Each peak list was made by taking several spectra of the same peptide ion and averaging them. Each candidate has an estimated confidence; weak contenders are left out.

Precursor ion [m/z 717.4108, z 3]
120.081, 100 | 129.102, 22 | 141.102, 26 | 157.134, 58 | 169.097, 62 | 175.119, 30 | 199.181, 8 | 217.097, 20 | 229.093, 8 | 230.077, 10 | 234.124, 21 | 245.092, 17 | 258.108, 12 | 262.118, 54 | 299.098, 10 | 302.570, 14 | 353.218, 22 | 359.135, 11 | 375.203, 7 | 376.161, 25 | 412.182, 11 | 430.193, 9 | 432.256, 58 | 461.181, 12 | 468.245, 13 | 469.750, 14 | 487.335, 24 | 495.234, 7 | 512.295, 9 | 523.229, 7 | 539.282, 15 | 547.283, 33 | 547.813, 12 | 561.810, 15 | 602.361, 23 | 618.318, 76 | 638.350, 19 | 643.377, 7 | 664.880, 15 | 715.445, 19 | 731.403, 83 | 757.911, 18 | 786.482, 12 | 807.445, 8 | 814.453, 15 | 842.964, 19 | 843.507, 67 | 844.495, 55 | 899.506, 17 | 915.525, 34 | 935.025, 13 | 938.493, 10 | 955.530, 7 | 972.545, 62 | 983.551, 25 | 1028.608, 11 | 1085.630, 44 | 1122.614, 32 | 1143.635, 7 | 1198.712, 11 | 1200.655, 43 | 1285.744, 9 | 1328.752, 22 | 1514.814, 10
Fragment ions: 175.119 -> y1; 432.256 -> y4; 547.283 -> y5; 618.318 -> y6; 731.403 -> y7; 844.495 -> y8; 915.525 -> y9; 1028.608 -> y10; 1143.635 -> y11; 1200.655 -> y12; 1328.752 -> y13; 664.880 -> y13++; 807.445 -> y16++; 842.964 -> y17++; 899.506 -> y18++; 935.025 -> y19++; 983.551 -> y20++; 353.218 -> b4; 1122.614 -> b12; 561.810 -> b12++; 157.134 -> a2; 141.102 -> internal PA-CO; 169.097 -> internal PA; 258.108 -> internal ADA; 468.245 -> internal PAIAD; 539.282 -> internal PAIADA
Assignment: ALPAIADAVKGDIAILADSGIR, secure
Mods: none | Molecular formula: C95H164N26O30 | Explained intensity: 51% | From protein: L-lactate dehydrogenase (lldD, P33232) | Protein positions: 289-310 | Protein's organism: Escherichia coli | Residues the ladder does not order: A1-L2, D7-V9, S19-I21

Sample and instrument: The analysed material came from Escherichia coli. Fragmentation mode: HCD.